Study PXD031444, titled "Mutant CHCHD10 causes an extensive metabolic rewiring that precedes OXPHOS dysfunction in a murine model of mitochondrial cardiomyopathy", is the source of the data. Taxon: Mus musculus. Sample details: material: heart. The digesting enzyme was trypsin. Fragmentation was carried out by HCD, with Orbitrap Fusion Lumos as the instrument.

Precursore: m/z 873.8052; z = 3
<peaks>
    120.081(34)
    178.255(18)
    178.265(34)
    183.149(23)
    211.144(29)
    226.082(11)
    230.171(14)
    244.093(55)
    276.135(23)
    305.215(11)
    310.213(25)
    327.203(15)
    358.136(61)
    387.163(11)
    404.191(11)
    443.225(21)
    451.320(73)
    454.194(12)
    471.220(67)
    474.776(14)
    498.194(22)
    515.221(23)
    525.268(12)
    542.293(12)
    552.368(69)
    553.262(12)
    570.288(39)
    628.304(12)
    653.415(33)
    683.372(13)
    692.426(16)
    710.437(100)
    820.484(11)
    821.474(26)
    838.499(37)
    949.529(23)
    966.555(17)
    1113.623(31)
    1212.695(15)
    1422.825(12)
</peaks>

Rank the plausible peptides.
- NENLVITGNNQPIVFQQGTTK[TMTpro]	99%

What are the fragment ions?
ion	m/z
y4	710.437
y1	451.320
y2	552.368
b4	471.220
b3	358.136
b2	244.093
b5	570.288
y5	838.499
imm(F)	120.081
y3	653.415
y7	1113.623
internal PI	211.144
y5-NH3	821.474
internal PIV	310.213
y6-NH3	949.529
internal FQ	276.135
internal PI-CO	183.149
a4	443.225
y6	966.555
y4-H2O	692.426
internal NLV	327.203
y8	1212.695
y6-H2O(2+)	474.776
b6	683.372
y10	1422.825
b5-NH3	553.262
a5	542.293
b4-NH3	454.194
internal TGNN	387.163
whole tag	305.215
b2-H2O	226.082
y5-H2O	820.484
internal FQQ	404.191

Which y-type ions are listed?
y1, y2, y3, y4, y5, y6, y7, y8 and y10.

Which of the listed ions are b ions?
b2, b3, b4, b5 and b6.